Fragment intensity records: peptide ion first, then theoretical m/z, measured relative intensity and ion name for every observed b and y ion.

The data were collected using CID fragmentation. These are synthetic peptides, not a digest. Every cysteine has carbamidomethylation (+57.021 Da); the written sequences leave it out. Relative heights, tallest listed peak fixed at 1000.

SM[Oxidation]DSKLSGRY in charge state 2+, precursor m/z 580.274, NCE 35
m/z 235.075 | I 164 | annotation b2
m/z 338.182 | I 16 | annotation y2
m/z 350.102 | I 229 | annotation b3
m/z 362.211 | I 33 | annotation y6++
m/z 395.204 | I 229 | annotation y3
m/z 405.727 | I 262 | annotation y7++
m/z 437.134 | I 164 | annotation b4
m/z 463.241 | I 295 | annotation y8++
m/z 482.236 | I 967 | annotation y4
m/z 489.737 | I 361 | annotation b9++
m/z 536.758 | I 148 | annotation y9++
m/z 565.229 | I 148 | annotation b5
m/z 595.320 | I 1000 | annotation y5
m/z 678.313 | I 197 | annotation b6
m/z 723.415 | I 262 | annotation y6
m/z 765.345 | I 82 | annotation b7
m/z 810.447 | I 541 | annotation y7
m/z 925.474 | I 459 | annotation y8

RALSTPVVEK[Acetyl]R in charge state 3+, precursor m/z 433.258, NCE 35
m/z 175.119 | I 40 | annotation y1
m/z 214.634 | I 10 | annotation b4++
m/z 237.637 | I 30 | annotation y3++
m/z 287.171 | I 490 | annotation y4++
m/z 313.685 | I 490 | annotation b6++
m/z 336.706 | I 10 | annotation y5++
m/z 341.230 | I 80 | annotation b3
m/z 345.224 | I 150 | annotation y2
m/z 363.219 | I 550 | annotation b7++
m/z 385.232 | I 1000 | annotation y6++
m/z 412.753 | I 570 | annotation b8++
m/z 428.262 | I 10 | annotation b4
m/z 435.756 | I 20 | annotation y7++
m/z 474.267 | I 460 | annotation y3
m/z 477.274 | I 90 | annotation b9++
m/z 529.309 | I 490 | annotation b5
m/z 562.327 | I 70 | annotation b10++
m/z 573.336 | I 740 | annotation y4
m/z 672.404 | I 80 | annotation y5
m/z 725.430 | I 280 | annotation b7
m/z 769.457 | I 30 | annotation y6
m/z 824.499 | I 20 | annotation b8

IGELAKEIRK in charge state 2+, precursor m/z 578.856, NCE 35
m/z 171.113 | I 65 | annotation b2
m/z 300.155 | I 548 | annotation b3
m/z 303.214 | I 97 | annotation y2
m/z 371.211 | I 290 | annotation b7++
m/z 372.740 | I 65 | annotation y6++
m/z 413.239 | I 161 | annotation b4
m/z 416.298 | I 839 | annotation y3
m/z 429.282 | I 387 | annotation y7++
m/z 484.277 | I 290 | annotation b5
m/z 493.803 | I 290 | annotation y8++
m/z 505.803 | I 807 | annotation b9++
m/z 522.314 | I 1000 | annotation y9++
m/z 545.341 | I 742 | annotation y4
m/z 612.372 | I 65 | annotation b6
m/z 673.436 | I 709 | annotation y5
m/z 741.414 | I 452 | annotation b7
m/z 744.473 | I 774 | annotation y6
m/z 854.498 | I 97 | annotation b8
m/z 857.557 | I 258 | annotation y7
m/z 986.599 | I 32 | annotation y8
m/z 1010.599 | I 65 | annotation b9
m/z 1043.621 | I 32 | annotation y9

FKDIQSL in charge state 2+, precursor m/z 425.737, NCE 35
m/z 132.102 | I 163 | annotation y1
m/z 219.134 | I 837 | annotation y2
m/z 276.171 | I 388 | annotation b2
m/z 316.674 | I 41 | annotation b5++
m/z 347.193 | I 265 | annotation y3
m/z 360.190 | I 224 | annotation b6++
m/z 391.198 | I 41 | annotation b3
m/z 504.282 | I 286 | annotation b4
m/z 575.304 | I 306 | annotation y5
m/z 632.340 | I 1000 | annotation b5
m/z 703.398 | I 82 | annotation y6
m/z 719.372 | I 490 | annotation b6

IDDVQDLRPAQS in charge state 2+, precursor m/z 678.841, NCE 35
m/z 234.108 | I 30 | annotation y2
m/z 344.145 | I 20 | annotation b3
m/z 402.198 | I 500 | annotation y4
m/z 443.214 | I 50 | annotation b4
m/z 457.738 | I 50 | annotation y8++
m/z 558.299 | I 340 | annotation y5
m/z 562.291 | I 30 | annotation b10++
m/z 564.786 | I 20 | annotation y10++
m/z 571.272 | I 110 | annotation b5
m/z 622.299 | I 60 | annotation y11++
m/z 626.320 | I 660 | annotation b11++
m/z 671.383 | I 60 | annotation y6
m/z 686.299 | I 30 | annotation b6
m/z 786.410 | I 90 | annotation y7
m/z 799.383 | I 140 | annotation b7
m/z 914.469 | I 60 | annotation y8
m/z 955.484 | I 1000 | annotation b8
m/z 1123.574 | I 60 | annotation b10
m/z 1243.591 | I 10 | annotation y11

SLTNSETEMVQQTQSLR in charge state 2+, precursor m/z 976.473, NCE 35
m/z 288.203 | I 20 | annotation y2
m/z 375.235 | I 150 | annotation y3
m/z 416.214 | I 10 | annotation b4
m/z 503.246 | I 170 | annotation b5
m/z 545.787 | I 10 | annotation y9++
m/z 604.341 | I 290 | annotation y5
m/z 632.289 | I 40 | annotation b6
m/z 660.832 | I 10 | annotation y11++
m/z 732.400 | I 380 | annotation y6
m/z 733.336 | I 180 | annotation b7
m/z 768.870 | I 60 | annotation y13++
m/z 825.891 | I 40 | annotation y14++
m/z 860.458 | I 1000 | annotation y7
m/z 862.379 | I 190 | annotation b8
m/z 876.415 | I 180 | annotation y15++
m/z 932.957 | I 90 | annotation y16++
m/z 959.527 | I 850 | annotation y8
m/z 993.419 | I 50 | annotation b9
m/z 1090.567 | I 290 | annotation y9
m/z 1092.488 | I 260 | annotation b10
m/z 1219.610 | I 110 | annotation y10
m/z 1220.546 | I 190 | annotation b11
m/z 1320.658 | I 170 | annotation y11
m/z 1348.605 | I 130 | annotation b12
m/z 1449.700 | I 130 | annotation y12
m/z 1536.732 | I 40 | annotation y13
m/z 1577.711 | I 100 | annotation b14
m/z 1664.743 | I 20 | annotation b15
m/z 1777.827 | I 40 | annotation b16

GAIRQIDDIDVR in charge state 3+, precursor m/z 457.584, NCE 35
m/z 175.119 | I 20 | annotation y1
m/z 242.150 | I 50 | annotation b3
m/z 251.653 | I 80 | annotation y4++
m/z 263.658 | I 20 | annotation b5++
m/z 274.187 | I 380 | annotation y2
m/z 309.166 | I 90 | annotation y5++
m/z 320.200 | I 330 | annotation b6++
m/z 366.680 | I 140 | annotation y6++
m/z 377.714 | I 560 | annotation b7++
m/z 389.214 | I 1000 | annotation y3
m/z 398.251 | I 60 | annotation b4
m/z 423.222 | I 60 | annotation y7++
m/z 435.227 | I 430 | annotation b8++
m/z 487.251 | I 10 | annotation y8++
m/z 491.769 | I 230 | annotation b9++
m/z 502.298 | I 270 | annotation y4
m/z 526.310 | I 140 | annotation b5
m/z 549.283 | I 220 | annotation b10++
m/z 565.302 | I 430 | annotation y9++
m/z 598.817 | I 20 | annotation b11++
m/z 617.325 | I 570 | annotation y5
m/z 621.844 | I 470 | annotation y10++
m/z 639.394 | I 170 | annotation b6
m/z 732.352 | I 480 | annotation y6
m/z 754.421 | I 100 | annotation b7
m/z 845.436 | I 20 | annotation y7
m/z 869.448 | I 180 | annotation b8

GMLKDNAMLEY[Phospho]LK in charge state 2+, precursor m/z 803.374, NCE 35
m/z 260.197 | I 60 | annotation y2
m/z 302.153 | I 50 | annotation b3
m/z 330.163 | I 20 | annotation b6++
m/z 430.248 | I 60 | annotation b4
m/z 431.202 | I 10 | annotation b8++
m/z 474.219 | I 10 | annotation y7++
m/z 503.227 | I 550 | annotation y3
m/z 531.240 | I 20 | annotation y8++
m/z 545.275 | I 270 | annotation b5
m/z 552.265 | I 30 | annotation b10++
m/z 588.754 | I 20 | annotation y9++
m/z 632.269 | I 370 | annotation y4
m/z 652.801 | I 740 | annotation y10++
m/z 659.318 | I 140 | annotation b6
m/z 673.780 | I 190 | annotation b11++
m/z 709.344 | I 770 | annotation y11++
m/z 730.355 | I 200 | annotation b7
m/z 745.353 | I 720 | annotation y5
m/z 774.864 | I 130 | annotation y12++
m/z 861.396 | I 220 | annotation b8
m/z 876.394 | I 460 | annotation y6
m/z 947.431 | I 370 | annotation y7
m/z 974.480 | I 250 | annotation b9
m/z 1061.474 | I 570 | annotation y8
m/z 1103.522 | I 260 | annotation b10
m/z 1176.501 | I 1000 | annotation y9
m/z 1304.596 | I 180 | annotation y10
m/z 1346.552 | I 150 | annotation b11
m/z 1417.680 | I 30 | annotation y11
m/z 1459.636 | I 160 | annotation b12

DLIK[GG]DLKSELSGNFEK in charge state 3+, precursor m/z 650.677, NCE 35
m/z 229.118 | I 220 | annotation b2
m/z 276.155 | I 20 | annotation y2
m/z 297.648 | I 20 | annotation y5++
m/z 341.164 | I 10 | annotation y6++
m/z 342.202 | I 130 | annotation b3
m/z 397.706 | I 30 | annotation y7++
m/z 406.729 | I 10 | annotation b6++
m/z 423.224 | I 40 | annotation y3
m/z 462.227 | I 30 | annotation y8++
m/z 470.777 | I 80 | annotation b7++
m/z 505.743 | I 70 | annotation y9++
m/z 514.293 | I 30 | annotation b8++
m/z 537.267 | I 60 | annotation y4
m/z 569.791 | I 160 | annotation y10++
m/z 578.814 | I 170 | annotation b9++
m/z 584.340 | I 90 | annotation b4
m/z 594.288 | I 490 | annotation y5
m/z 626.333 | I 400 | annotation y11++
m/z 635.356 | I 380 | annotation b10++
m/z 678.872 | I 140 | annotation b11++
m/z 681.320 | I 1000 | annotation y6
m/z 683.846 | I 100 | annotation y12++
m/z 699.367 | I 80 | annotation b5
m/z 707.383 | I 40 | annotation b12++
m/z 764.404 | I 40 | annotation b13++
m/z 794.404 | I 580 | annotation y7
m/z 804.915 | I 310 | annotation y13++
m/z 837.938 | I 60 | annotation b14++
m/z 861.457 | I 480 | annotation y14++
m/z 902.460 | I 70 | annotation b15++
m/z 923.447 | I 150 | annotation y8
m/z 940.546 | I 110 | annotation b7
m/z 1010.479 | I 400 | annotation y9
m/z 1027.578 | I 30 | annotation b8
m/z 1156.621 | I 20 | annotation b9

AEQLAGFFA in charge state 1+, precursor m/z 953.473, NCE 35
m/z 442.230 | I 10 | annotation b4
m/z 512.250 | I 20 | annotation y5
m/z 513.267 | I 80 | annotation b5
m/z 570.288 | I 50 | annotation b6
m/z 625.334 | I 40 | annotation y6
m/z 717.357 | I 720 | annotation b7
m/z 753.393 | I 50 | annotation y7
m/z 864.425 | I 1000 | annotation b8
m/z 882.436 | I 10 | annotation y8

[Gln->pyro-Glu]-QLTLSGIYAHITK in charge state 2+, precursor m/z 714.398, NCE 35
m/z 225.123 | I 60 | annotation b2
m/z 248.160 | I 100 | annotation y2
m/z 326.171 | I 400 | annotation b3
m/z 361.245 | I 110 | annotation y3
m/z 366.706 | I 20 | annotation y6++
m/z 423.248 | I 40 | annotation y7++
m/z 439.255 | I 360 | annotation b4
m/z 451.758 | I 40 | annotation y8++
m/z 495.274 | I 420 | annotation y9++
m/z 498.303 | I 340 | annotation y4
m/z 526.287 | I 360 | annotation b5
m/z 534.280 | I 50 | annotation b10++
m/z 551.816 | I 170 | annotation y10++
m/z 569.341 | I 400 | annotation y5
m/z 583.309 | I 190 | annotation b6
m/z 590.822 | I 30 | annotation b11++
m/z 602.340 | I 290 | annotation y11++
m/z 641.346 | I 80 | annotation b12++
m/z 658.882 | I 90 | annotation y12++
m/z 696.393 | I 610 | annotation b7
m/z 732.404 | I 960 | annotation y6
m/z 845.488 | I 260 | annotation y7
m/z 859.456 | I 110 | annotation b8
m/z 902.509 | I 1000 | annotation y8
m/z 930.493 | I 50 | annotation b9
m/z 989.541 | I 840 | annotation y9
m/z 1067.552 | I 170 | annotation b10
m/z 1102.625 | I 50 | annotation y10
m/z 1180.636 | I 200 | annotation b11
m/z 1203.673 | I 20 | annotation y11
m/z 1281.684 | I 160 | annotation b12

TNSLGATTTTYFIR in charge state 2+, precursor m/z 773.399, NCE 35
m/z 288.203 | I 60 | annotation y2
m/z 303.130 | I 70 | annotation b3
m/z 416.214 | I 60 | annotation b4
m/z 435.271 | I 270 | annotation y3
m/z 473.235 | I 40 | annotation b5
m/z 544.273 | I 80 | annotation b6
m/z 598.335 | I 270 | annotation y4
m/z 622.338 | I 50 | annotation y11++
m/z 645.320 | I 60 | annotation b7
m/z 665.854 | I 180 | annotation y12++
m/z 699.382 | I 250 | annotation y5
m/z 722.875 | I 20 | annotation y13++
m/z 746.368 | I 190 | annotation b8
m/z 800.430 | I 410 | annotation y6
m/z 847.416 | I 30 | annotation b9
m/z 901.478 | I 610 | annotation y7
m/z 948.463 | I 40 | annotation b10
m/z 1002.525 | I 970 | annotation y8
m/z 1073.563 | I 300 | annotation y9
m/z 1111.527 | I 60 | annotation b11
m/z 1130.584 | I 1000 | annotation y10
m/z 1243.668 | I 170 | annotation y11
m/z 1258.595 | I 30 | annotation b12
m/z 1330.700 | I 160 | annotation y12
m/z 1371.679 | I 60 | annotation b13

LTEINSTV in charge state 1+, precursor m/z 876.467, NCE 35
m/z 344.182 | I 161 | annotation b3
m/z 420.209 | I 149 | annotation y4
m/z 457.266 | I 241 | annotation b4
m/z 533.293 | I 195 | annotation y5
m/z 571.309 | I 483 | annotation b5
m/z 658.341 | I 471 | annotation b6
m/z 662.336 | I 172 | annotation y6
m/z 759.388 | I 1000 | annotation b7

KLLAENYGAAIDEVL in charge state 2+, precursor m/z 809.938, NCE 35
m/z 355.270 | I 20 | annotation b3
m/z 360.213 | I 10 | annotation y3
m/z 426.307 | I 60 | annotation b4
m/z 475.240 | I 40 | annotation y4
m/z 555.350 | I 100 | annotation b5
m/z 572.822 | I 40 | annotation b11++
m/z 588.324 | I 40 | annotation y5
m/z 630.335 | I 100 | annotation b12++
m/z 659.361 | I 90 | annotation y6
m/z 669.393 | I 60 | annotation b6
m/z 694.856 | I 750 | annotation b13++
m/z 730.398 | I 310 | annotation y7
m/z 744.391 | I 1000 | annotation b14++
m/z 787.420 | I 140 | annotation y8
m/z 832.456 | I 130 | annotation b7
m/z 889.478 | I 30 | annotation b8
m/z 950.483 | I 50 | annotation y9
m/z 960.515 | I 190 | annotation b9
m/z 1031.552 | I 170 | annotation b10
m/z 1064.526 | I 50 | annotation y10
m/z 1144.636 | I 340 | annotation b11
m/z 1193.568 | I 50 | annotation y11
m/z 1259.663 | I 50 | annotation b12
m/z 1264.606 | I 40 | annotation y12
m/z 1377.690 | I 10 | annotation y13
m/z 1388.706 | I 120 | annotation b13